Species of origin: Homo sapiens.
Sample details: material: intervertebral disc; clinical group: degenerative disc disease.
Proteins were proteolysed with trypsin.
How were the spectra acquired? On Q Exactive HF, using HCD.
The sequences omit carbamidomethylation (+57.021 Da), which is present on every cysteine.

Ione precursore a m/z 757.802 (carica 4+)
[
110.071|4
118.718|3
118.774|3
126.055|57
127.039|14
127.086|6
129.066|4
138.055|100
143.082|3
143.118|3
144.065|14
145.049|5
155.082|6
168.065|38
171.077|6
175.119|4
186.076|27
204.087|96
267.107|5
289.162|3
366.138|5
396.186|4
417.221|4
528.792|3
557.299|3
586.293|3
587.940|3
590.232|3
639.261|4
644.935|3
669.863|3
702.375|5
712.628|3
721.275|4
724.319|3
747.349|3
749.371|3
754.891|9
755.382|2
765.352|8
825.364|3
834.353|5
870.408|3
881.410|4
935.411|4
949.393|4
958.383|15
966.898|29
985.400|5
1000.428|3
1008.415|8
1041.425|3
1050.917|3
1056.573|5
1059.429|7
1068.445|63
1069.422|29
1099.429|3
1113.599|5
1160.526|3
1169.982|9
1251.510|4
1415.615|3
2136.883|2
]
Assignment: HEEGHMLN(+1095.40)CTCFGQGR (90%)
Molecular formula: C119H186N30O56S3
Monoisotopic mass: 3027.1791 Da
Share of listed intensity explained: 61%
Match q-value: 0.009
Protein match: Fibronectin (FN1, P02751)
Position in protein: 535-550
Neutral mass: 3027.179 Da
Stretches of unproven order: H1-E2, E3-H5, C11-F12, G13-G15
Peak labels:
[
110.071|4 (immonium H)
118.718|3 (?)
118.774|3 (?)
126.055|57 (?)
127.039|14 (?)
127.086|6 (?)
129.066|4 (?)
138.055|100 (HexNAc fragment oxonium)
143.082|3 (?)
143.118|3 (?)
144.065|14 (HexNAc fragment oxonium)
145.049|5 (?)
155.082|6 (?)
168.065|38 (HexNAc-2H2O oxonium)
171.077|6 (?)
175.119|4 (y1)
186.076|27 (HexNAc-H2O oxonium)
204.087|96 (HexNAc oxonium)
267.107|5 (b2)
289.162|3 (?)
366.138|5 (HexHexNAc oxonium)
396.186|4 (?)
417.221|4 (y4)
528.792|3 (?)
557.299|3 (?)
586.293|3 (?)
587.940|3 (?)
590.232|3 (b5)
639.261|4 (?)
644.935|3 (Y0³⁺)
669.863|3 (?)
702.375|5 (?)
712.628|3 (Y1³⁺)
721.275|4 (b6)
724.319|3 (y6)
747.349|3 (?)
749.371|3 (?)
754.891|9 (?)
755.382|2 (?)
765.352|8 (?)
825.364|3 (y7)
834.353|5 (b7)
870.408|3 (?)
881.410|4 (?)
935.411|4 (?)
949.393|4 (?)
958.383|15 (?)
966.898|29 (Y0²⁺)
985.400|5 (y8)
1000.428|3 (?)
1008.415|8 (?)
1041.425|3 (?)
1050.917|3 (?)
1056.573|5 (?)
1059.429|7 (?)
1068.445|63 (Y1²⁺)
1069.422|29 (?)
1099.429|3 (y9)
1113.599|5 (?)
1160.526|3 (?)
1169.982|9 (Y2²⁺)
1251.510|4 (?)
1415.615|3 (?)
2136.883|2 (?)
]